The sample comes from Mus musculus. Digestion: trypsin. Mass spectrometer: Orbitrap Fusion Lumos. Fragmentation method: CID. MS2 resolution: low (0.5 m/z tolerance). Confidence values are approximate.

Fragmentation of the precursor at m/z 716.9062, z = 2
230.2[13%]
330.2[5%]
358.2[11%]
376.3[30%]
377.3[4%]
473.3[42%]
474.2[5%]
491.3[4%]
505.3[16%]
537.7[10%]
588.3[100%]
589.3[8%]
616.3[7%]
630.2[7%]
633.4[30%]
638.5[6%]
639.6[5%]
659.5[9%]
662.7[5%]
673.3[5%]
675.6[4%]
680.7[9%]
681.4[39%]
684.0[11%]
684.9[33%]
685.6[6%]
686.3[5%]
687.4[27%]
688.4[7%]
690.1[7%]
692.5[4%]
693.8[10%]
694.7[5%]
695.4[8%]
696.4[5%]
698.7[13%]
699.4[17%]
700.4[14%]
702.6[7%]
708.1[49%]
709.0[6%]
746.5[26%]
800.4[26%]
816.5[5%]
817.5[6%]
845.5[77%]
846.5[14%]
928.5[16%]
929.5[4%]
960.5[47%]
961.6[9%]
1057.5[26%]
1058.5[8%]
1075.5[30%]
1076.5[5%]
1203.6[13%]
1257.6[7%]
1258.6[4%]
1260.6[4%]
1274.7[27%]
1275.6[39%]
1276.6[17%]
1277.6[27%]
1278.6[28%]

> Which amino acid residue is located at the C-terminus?
Residue: lysine (K).

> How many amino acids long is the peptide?
Residue count: 8.

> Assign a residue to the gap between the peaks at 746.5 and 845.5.
Subtraction gives 99.0, which matches the residue mass of valine (V) (99.1).

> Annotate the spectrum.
{"376.3": "y1 +K(tmt)", "505.3": "y2 +E", "633.4": "y3 +Q", "746.5": "y4 +I", "845.5": "y5 +V", "960.5": "y6 +D", "1075.5": "y7 +D", "358.2": "b1 +(tmt)-Q", "473.3": "b2 +D", "588.3": "b3 +D", "687.4": "b4 +V", "800.4": "b5 +I", "928.5": "b6 +Q", "1057.5": "b7 +E", "616.3": "y3-NH3", "330.2": "a1", "708.1": "precursor-H2O^2+", "377.3": "y1 M+1", "474.2": "b2 M+1", "589.3": "b3 M+1", "688.4": "b4 M+1", "846.5": "y5 M+1", "929.5": "b6 M+1", "961.6": "y6 M+1", "1076.5": "y7 M+1"}

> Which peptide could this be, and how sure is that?
  (tmt)-QDDVIQEK(tmt) [firm]

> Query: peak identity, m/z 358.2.
At m/z 358.2 the ion is b1, which denotes the first residue (Q), charge 1+.

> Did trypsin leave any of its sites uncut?
None.

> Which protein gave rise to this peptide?
OTU domain-containing protein 7B (Otud7b, B2RUR8), residues 86 to 93.

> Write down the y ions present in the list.
y1, y2, y3, y4, y5, y6 and y7.